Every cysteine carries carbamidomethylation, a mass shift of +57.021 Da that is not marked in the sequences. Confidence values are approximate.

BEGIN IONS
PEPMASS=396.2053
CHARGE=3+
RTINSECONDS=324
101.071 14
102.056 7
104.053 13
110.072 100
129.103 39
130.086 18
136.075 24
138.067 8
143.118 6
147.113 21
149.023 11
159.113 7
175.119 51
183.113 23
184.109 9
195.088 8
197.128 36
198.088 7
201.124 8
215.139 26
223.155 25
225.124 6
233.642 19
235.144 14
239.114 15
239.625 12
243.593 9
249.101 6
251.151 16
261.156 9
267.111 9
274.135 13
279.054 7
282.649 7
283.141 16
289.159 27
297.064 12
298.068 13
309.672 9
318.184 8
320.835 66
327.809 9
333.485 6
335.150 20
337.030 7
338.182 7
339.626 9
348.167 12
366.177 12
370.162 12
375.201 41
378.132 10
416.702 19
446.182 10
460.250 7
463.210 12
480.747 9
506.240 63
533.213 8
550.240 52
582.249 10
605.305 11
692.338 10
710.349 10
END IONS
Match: KTHQSVMAER
Reliability: very strong
Modifications: none | Formula: C48H83N17O16S | Error: +1.4 ppm | Intensity explained: 31% | Taxon: Salmo salar | Neutral mass: 1185.594 Da | Order taken from the database: K1-H3, A8-E9
Interpreted peaks:
Imm-H 110.072
y4 506.240
y1 175.119
y3 375.201
b5-NH3++ 283.141
Imm-Q 101.071
Imm-M 104.053
b4-NH3++ 239.625
y5 605.305
y6 692.338
b3++ 184.109
b5-H2O++ 282.649
Imm-E 102.056

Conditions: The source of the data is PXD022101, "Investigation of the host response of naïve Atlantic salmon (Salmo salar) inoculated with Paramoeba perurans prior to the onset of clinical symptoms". Material from Salmo salar was analysed. Serum diluted in Tris/SDS buffer, reduced with DTT, FASP clean-up, iodoacetamide alkylation, trypsin digestion, C18 StageTip desalting; 60 min C18 nanoLC gradient, Q Exactive data-dependent top-12 HCD, label-free. Sample details: material: blood serum. Cleaved with trypsin. The fragmentation method was HCD, and the measurements were made on Q Exactive.